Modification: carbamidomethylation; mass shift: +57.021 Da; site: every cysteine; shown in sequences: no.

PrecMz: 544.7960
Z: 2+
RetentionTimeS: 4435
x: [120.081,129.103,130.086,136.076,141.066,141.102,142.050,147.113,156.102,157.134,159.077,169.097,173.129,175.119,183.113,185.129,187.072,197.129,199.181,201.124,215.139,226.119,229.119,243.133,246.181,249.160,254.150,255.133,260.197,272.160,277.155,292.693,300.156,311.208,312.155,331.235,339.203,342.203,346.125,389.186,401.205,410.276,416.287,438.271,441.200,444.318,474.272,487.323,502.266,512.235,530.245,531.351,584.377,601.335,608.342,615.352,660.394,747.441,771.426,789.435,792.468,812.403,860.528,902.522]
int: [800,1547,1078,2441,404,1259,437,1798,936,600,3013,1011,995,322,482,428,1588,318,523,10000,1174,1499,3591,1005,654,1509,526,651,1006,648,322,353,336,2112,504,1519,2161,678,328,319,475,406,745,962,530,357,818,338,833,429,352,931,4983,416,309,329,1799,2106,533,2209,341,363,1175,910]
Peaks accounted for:
* 129.10 = y1-H2O
* 130.09 = y1-NH3
* 147.11 = y1
* 159.08 = a2
* 187.07 = b2
* 260.20 = y2
* 272.16 = a3
* 300.16 = b3
* 331.24 = y3
* 346.13 = internal-EES
* 401.21 = internal-ESIA
* 444.32 = y4
* 531.35 = y5
* 660.39 = y6
* 771.43 = y7-H2O
* 789.44 = y7
* 902.52 = y8
Interpretation: N(deam)ALEESIALK
Probability correct: 0.98
Not ruled out: -
PTMs: deamidation on N1
Molecular formula: C47H81N11O18
Monoisotopic mass: 1087.5761 Da
Error: +1.2 ppm
Bond coverage: 8 of 9
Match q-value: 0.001
Precursor neutral mass: 1087.577 Da
Residues whose order the peaks leave open: N1-A2

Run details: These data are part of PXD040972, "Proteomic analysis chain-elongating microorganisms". A chain-elongating enrichment culture dominated by Clostridium kluyveri was grown in batch bioreactors with ethanol as the only substrate (or with added acetate or butyrate) to test whether the catabolic stoichiometry shifts, for example to direct ethanol-to-hexanoate conversion. Whole-cell shotgun proteomics compared biomass from the inoculum with samples taken at the start of later metabolic phases of the ethanol-only batch, each injected in technical replicate. Sample conditions: organism: Clostridium kluyveri-dominated enrichment culture; material: cell pellet; medium: mineral medium. Proteolytic enzyme: trypsin. Instrument used: Q Exactive. Fragmentation used: HCD.